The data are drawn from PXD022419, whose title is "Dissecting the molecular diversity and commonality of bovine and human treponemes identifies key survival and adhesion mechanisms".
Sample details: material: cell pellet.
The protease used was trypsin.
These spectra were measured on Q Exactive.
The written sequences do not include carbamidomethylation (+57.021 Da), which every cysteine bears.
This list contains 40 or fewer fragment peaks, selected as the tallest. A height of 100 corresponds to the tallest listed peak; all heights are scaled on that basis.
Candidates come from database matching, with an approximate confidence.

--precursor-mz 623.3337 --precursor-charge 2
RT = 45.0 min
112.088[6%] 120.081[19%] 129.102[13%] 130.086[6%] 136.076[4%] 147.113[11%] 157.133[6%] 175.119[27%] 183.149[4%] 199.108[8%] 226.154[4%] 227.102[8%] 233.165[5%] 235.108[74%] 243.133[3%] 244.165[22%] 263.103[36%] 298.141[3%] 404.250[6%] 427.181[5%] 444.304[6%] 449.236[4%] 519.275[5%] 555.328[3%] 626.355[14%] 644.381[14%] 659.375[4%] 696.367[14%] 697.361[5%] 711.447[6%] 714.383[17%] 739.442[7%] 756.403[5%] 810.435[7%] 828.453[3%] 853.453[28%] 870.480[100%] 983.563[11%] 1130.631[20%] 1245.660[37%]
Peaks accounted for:
* 175.119 = y1
* 444.304 = y3
* 644.381 = y5
* 870.480 = y7
* 983.563 = y8
* 1130.631 = y9
* 263.103 = b2
* 756.403 = y6-NH3
* 853.453 = y7-NH3
* 235.108 = a2
* 1245.660 = precursor
* 199.108 = PE-CO internal
* 227.102 = PE internal
* 243.133 = EI internal
* 298.141 = PEA internal
* 427.181 = PEAE internal
* 696.367 = PEAEIR internal
* 112.088 = imm. R-NH3
* 120.081 = imm. F
Putative IDs:
1. DFLPEAEIRR, 99%
Modifications: none | Chemical formula: C55H88N16O17 | Backbone bonds with an ion: 6 of 9 | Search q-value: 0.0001 | Measured neutral mass: 1244.653 Da | Stretches of unproven order: P4-E5, A6-E7, I8-R9
Apparently also in the isolation window: RLGEVALVGDNSPISNTK (3+), giving y1 147.113, y4 449.236, b5 555.328, y6 659.375, b7 739.442